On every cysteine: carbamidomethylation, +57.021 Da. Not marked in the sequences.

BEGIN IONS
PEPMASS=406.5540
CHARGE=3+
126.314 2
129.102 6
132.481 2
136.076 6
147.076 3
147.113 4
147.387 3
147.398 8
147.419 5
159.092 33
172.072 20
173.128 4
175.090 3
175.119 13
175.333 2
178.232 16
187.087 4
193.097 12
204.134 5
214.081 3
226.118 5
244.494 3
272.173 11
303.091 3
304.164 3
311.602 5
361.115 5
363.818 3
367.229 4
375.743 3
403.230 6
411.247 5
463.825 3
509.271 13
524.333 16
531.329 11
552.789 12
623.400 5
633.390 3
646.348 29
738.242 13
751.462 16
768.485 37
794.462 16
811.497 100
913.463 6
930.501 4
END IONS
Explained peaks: a(2) at 173.128 | y(1) at 175.119 | y(2) at 304.164 | y(3) at 403.230 | y(9)(2+) at 509.271 | y(4) at 531.329 | y(10)(2+) at 552.789 | y(5) at 646.348 | y(8)-NH3 at 913.463 | y(8) at 930.501
ID: LSSGNIDKVER (99%)
Formula: C50H88N16O19; Intensity explained: 20%; Protein match: Uncharacterized protein LOC113496067 (LOC113496067, A0A7E5VRR3); Precursor neutral mass: 1216.640 Da

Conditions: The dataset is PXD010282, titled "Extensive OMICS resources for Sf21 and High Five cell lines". The study's record names Spodoptera frugiperda and Trichoplusia ni. Experimental condition: strain: High Five; material: cells; extract: tryptic peptides, high pH reversed-phase prefractionated; method: MaxQuant Andromeda peak list, HCD FTMS. Proteolysis: trypsin. Where isotope peaks gave a fragment's charge, it was converted to its singly charged m/z.